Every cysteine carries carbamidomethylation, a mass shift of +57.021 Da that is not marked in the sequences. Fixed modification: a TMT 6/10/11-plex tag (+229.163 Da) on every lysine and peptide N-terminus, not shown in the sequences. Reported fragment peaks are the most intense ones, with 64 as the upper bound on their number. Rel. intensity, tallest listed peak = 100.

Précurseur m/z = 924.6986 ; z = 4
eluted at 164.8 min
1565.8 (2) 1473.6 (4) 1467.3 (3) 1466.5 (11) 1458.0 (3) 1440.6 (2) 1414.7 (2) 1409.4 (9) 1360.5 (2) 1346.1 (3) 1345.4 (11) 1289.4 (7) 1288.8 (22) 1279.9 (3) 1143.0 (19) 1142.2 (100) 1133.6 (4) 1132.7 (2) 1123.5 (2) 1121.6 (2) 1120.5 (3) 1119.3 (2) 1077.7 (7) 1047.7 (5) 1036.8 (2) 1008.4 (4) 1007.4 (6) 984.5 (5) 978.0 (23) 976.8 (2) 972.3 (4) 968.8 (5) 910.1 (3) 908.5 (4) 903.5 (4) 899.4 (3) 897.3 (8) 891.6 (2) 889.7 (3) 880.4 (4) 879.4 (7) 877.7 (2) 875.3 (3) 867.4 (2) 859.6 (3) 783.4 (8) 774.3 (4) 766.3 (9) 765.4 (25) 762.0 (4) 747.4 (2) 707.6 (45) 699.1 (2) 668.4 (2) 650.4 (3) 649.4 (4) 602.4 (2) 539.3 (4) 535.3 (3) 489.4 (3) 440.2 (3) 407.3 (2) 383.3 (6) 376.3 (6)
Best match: KPEDW(diox)DEEM(ox)DGEWEPPVIQNPEYK
Chance of being right: 50%
Lower-ranked matches: KPEDWDEEM(ox)DGEW(diox)EPPVIQNPEYK (30%)
Ions assigned, assuming the first: y1 +K 376.3, y2 +Y 539.3, y3 +E 668.4, y4 +P 765.4, y4^2+ 383.3, y5 +N 879.4, y5^2+ 440.2, y6 +Q 1007.4, y7 +I 1120.5, y10^2+ +PPV 707.6, b3^2+ +KPE 407.3, b12^2+ 984.5, b14^2+ +WE 1142.2, b17^2+ +PPV 1288.8, b18^2+ +I 1345.4, b19^2+ +Q 1409.4, b20^2+ +N 1466.5, y4-H2O 747.4, y4 iso1 766.3, y5 iso1 880.4, y6 iso1 1008.4, y7 iso1 1121.6

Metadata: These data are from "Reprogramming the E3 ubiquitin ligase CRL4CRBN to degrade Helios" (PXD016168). Source species: Homo sapiens. Sample details: run type: fraction series; strain: Jurkat; material: cells; health: T-cell acute lymphoblastic leukemia cell line; time: 4 hours; tmt channels: vehicle (DMSO) x3, ALV1 1 µM, ALV2 1 µM; fraction: 1. The enzyme used for digestion was trypsin. The mass spectrometer used was Orbitrap Fusion Lumos, with CID as the fragmentation method. MS2 resolution: low (0.5 m/z tolerance).